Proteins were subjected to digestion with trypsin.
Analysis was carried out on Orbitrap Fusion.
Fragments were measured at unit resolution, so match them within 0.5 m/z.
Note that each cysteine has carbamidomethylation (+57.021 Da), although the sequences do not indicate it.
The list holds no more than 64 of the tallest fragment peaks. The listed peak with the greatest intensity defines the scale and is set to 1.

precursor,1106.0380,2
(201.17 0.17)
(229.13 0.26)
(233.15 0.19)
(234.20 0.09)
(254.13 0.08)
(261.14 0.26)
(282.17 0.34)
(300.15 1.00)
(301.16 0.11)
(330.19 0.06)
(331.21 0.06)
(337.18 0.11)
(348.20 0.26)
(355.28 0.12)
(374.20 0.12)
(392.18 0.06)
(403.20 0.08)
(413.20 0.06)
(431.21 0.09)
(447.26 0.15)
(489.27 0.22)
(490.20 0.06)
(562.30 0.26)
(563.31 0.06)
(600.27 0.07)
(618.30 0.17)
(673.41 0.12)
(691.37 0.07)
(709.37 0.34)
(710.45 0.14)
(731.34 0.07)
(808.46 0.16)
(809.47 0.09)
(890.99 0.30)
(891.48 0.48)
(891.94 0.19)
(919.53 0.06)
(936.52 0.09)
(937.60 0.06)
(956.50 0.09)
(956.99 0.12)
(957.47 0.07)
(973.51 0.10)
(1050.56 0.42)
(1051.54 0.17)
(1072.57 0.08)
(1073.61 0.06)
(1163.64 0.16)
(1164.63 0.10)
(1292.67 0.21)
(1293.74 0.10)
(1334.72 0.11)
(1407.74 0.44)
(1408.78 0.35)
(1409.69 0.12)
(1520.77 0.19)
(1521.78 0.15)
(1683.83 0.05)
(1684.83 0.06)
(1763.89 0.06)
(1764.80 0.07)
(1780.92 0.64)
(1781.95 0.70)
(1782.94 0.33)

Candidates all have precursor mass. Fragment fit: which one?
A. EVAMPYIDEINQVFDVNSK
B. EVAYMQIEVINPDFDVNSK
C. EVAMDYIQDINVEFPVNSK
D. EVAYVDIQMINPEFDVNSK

A

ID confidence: secure
Fragment assignments: 234.20: y2, 348.20: y3, 447.26: y4, 562.30: y5, 709.37: y6, 808.46: y7, 936.52: y8, 1050.56: y9, 1163.64: y10, 1292.67: y11, 1407.74: y12, 1520.77: y13, 1683.83: y14, 1780.92: y15, 890.99: y15^2, 956.50: y16^2, 229.13: b2, 300.15: b3, 431.21: b4, 1764.80: b15, 330.19: y3-H2O, 331.21: y3-NH3, 1763.89: y15-NH3, 282.17: b3-H2O, 413.20: b4-H2O, 673.41: b6-H2O, 201.17: a2, 403.20: a4, 563.31: y5+i, 710.45: y6+i, 809.47: y7+i, 937.60: y8+i, 1051.54: y9+i, 1164.63: y10+i, 1293.74: y11+i, 1408.78: y12+i, 1521.78: y13+i, 1684.83: y14+i, 1781.95: y15+i